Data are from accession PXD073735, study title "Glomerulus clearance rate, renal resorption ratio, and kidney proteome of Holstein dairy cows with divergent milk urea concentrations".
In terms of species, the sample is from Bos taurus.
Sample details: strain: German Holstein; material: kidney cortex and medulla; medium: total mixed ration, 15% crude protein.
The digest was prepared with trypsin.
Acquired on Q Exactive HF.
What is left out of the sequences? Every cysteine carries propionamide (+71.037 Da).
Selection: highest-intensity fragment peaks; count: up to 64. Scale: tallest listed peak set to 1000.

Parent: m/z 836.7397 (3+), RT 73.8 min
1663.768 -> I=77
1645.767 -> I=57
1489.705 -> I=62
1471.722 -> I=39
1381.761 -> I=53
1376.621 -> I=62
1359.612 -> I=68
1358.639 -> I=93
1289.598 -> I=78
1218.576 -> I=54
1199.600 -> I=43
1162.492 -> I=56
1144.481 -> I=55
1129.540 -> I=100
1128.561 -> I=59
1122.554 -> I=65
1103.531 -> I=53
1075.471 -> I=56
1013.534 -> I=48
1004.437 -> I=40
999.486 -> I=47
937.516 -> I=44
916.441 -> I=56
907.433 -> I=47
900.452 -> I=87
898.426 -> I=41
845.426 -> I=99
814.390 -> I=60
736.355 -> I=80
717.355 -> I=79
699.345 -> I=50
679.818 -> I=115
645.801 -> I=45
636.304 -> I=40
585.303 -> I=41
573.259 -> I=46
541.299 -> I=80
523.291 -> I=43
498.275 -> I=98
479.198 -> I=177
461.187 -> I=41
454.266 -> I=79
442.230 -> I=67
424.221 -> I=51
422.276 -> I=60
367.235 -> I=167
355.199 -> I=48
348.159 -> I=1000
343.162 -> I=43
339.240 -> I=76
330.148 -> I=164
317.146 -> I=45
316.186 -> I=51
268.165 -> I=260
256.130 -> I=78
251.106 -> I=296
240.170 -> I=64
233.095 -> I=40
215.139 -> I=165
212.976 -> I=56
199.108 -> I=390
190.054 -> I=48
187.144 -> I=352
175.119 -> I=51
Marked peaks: 348.16 (y3); 199.11 (internal-PT); 187.14 (a2); 251.11 (y2); 268.17 (internal-PAV); 479.20 (y4); 367.24 (internal-PAVV); 215.14 (b2); 330.15 (y3-H2O); 679.82 (b12-H2O 2+); 1129.54 (b21 2+); 845.43 (y8); 498.28 (internal-PAVVM); 1358.64 (b12-H2O); 736.36 (b13-H2O 2+); 717.36 (b6); 1289.60 (b11); 256.13 (internal-SPA); 1663.77 (b15); 1359.61 (b12-NH3); 1376.62 (b12); 1489.71 (b13); 1645.77 (b15-H2O); 916.44 (b17 2+); 1218.58 (b10); 1103.53 (b9); 316.19 (b3); 699.35 (b6-H2O); 355.20 (internal-SPAV); 907.43 (b17-H2O 2+); 317.15 (internal-TSQ); 343.16 (internal-SSPA); 461.19 (y4-H2O); 233.10 (y2-H2O); 636.30 (b11-H2O 2+); 1471.72 (b13-H2O)
Leading candidate: TITSQWKEEDASLSSPAVVMPTM, confident, 99%
Formula: C108H174N26O38S2
Calculated mass: 2507.1924 Da
Mass error: +1.9 ppm
Bonds covered: 13 of 22
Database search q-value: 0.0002
Taxon: Bos taurus
Observed mass: 2507.197 Da
Cleavage: one end was not made by the enzyme
Order not fixed by the main ion series: T1-I2, S4-W6, K7-E9, P16-A17, T22-M23